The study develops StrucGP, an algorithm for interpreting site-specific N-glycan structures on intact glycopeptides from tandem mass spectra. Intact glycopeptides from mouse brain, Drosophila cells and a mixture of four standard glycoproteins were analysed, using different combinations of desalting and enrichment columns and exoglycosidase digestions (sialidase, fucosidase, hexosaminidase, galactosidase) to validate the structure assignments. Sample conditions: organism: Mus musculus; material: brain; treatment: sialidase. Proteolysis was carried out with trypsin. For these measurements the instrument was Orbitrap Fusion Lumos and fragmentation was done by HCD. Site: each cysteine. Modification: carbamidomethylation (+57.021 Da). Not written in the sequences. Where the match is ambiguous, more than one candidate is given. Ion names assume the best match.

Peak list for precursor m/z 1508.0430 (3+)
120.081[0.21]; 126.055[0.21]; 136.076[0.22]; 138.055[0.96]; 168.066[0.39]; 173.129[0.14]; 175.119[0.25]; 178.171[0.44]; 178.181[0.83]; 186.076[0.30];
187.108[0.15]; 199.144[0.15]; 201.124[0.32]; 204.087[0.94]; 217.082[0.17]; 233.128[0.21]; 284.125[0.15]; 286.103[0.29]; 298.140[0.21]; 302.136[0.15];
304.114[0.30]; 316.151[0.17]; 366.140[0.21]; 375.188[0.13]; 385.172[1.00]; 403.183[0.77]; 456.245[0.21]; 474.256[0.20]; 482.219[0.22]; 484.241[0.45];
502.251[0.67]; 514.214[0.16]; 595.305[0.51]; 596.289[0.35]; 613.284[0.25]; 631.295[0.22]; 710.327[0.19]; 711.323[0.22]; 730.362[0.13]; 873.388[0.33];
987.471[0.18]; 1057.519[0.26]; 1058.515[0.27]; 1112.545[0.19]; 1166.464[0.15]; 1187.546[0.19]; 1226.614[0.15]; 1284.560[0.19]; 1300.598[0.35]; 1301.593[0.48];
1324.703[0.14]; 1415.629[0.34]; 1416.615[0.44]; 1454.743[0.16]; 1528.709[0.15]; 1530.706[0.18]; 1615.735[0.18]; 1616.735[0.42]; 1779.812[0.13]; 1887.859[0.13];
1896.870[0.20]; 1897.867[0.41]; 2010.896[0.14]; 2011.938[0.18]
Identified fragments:
- b4-H2O+, 385.172
- b4+, 403.183
- b5+, 502.251
- y4+, 595.305
- y10+, 1301.593
- b5-H2O+, 484.241
- y11+, 1416.615
- y13+, 1616.735
- b34-H2O++, 1897.867
- y6+, 873.388
- int. TV, 201.124
- int. SDT, 304.114
- int. SDT-H2O, 286.103
- y8+ M+1, 1058.515
- y8+, 1057.519
- y1+, 175.119
- imm(Y), 136.076
- y3+, 482.219
- int. LVEN, 456.245
- imm(F), 120.081
- int. DTV-H2O, 298.140
- y32++, 1896.870
- a5+, 474.256
- y5+, 710.327
- y21++, 1284.560
- b36-H2O++, 2011.938
- int. DTV, 316.151
- int. DT, 217.082
- int. VV, 199.144
- b2+, 187.108
- b3+, 302.136
- b3-H2O+, 284.125
- int. TV-CO, 173.129
- b7+, 730.362
- a4+, 375.188
- y14+, 1779.812
- y32-H2O++, 1887.859
Possible sequences:
  VSDTVVEPYNATLSVHQ[Deamidated]LVENTDETYSIDN[Deamidated]EALYDICFR	0.20
  VSDTVVEPYNATLSVHQLVEN[Deamidated]TDETYSIDN[Deamidated]EALYDICFR	0.10
  VSDTVVEPYN[Deamidated]ATLSVHQLVENTDETYSIDN[Deamidated]EALYDICFR	0.10
  VSDTVVEPYNATLSVHQLVEN[Deamidated]TDETYSIDNEALYDICFR at M+1	0.10
Neutral mass: 4521.107 Da